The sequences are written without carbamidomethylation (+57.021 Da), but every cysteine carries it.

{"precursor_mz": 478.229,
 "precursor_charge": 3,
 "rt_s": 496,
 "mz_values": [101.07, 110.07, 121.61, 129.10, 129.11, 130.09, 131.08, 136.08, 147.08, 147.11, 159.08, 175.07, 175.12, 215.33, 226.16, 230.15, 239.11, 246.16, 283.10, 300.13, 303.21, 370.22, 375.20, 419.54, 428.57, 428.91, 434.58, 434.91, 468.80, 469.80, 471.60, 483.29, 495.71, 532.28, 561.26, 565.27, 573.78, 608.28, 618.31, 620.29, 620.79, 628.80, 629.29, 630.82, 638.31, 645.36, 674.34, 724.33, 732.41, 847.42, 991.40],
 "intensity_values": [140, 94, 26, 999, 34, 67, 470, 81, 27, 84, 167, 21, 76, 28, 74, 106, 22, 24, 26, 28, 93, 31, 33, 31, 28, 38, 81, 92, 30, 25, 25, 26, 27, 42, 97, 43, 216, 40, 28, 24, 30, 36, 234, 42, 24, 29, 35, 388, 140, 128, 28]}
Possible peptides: {"SAQGNQDSLNDRK": "secure"}
Modifications: none
Formula: C55H93N21O24
Intensity explained: 62%
From protein: RRM domain-containing protein (100120768, A0A7M7LRB5)
Position in protein: 45-57
Organism: Nasonia vitripennis
Residues whose order the peaks leave open: S1-A2, G4-Q6, N10-D11
Peak annotations: Imm-Q at 101.07 | y1-H2O+ at 129.10 | Imm-R at 129.11 | y1-NH3+ at 130.09 | a2+ at 131.08 | y1+ at 147.11 | b2+ at 159.08 | internal QGN at 300.13 | y2+ at 303.21 | y4+ at 532.28 | y10-NH3++ at 565.27 | y10++ at 573.78 | y11-H2O++ at 628.80 | y11-NH3++ at 629.29 | y5+ at 645.36 | y6+ at 732.41 | y7+ at 847.42

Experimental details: The sample under study is from Nasonia vitripennis. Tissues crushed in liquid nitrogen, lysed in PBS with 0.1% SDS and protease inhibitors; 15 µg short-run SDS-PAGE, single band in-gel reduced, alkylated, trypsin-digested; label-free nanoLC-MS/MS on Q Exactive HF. Protease used: trypsin. Recorded on Q Exactive HF.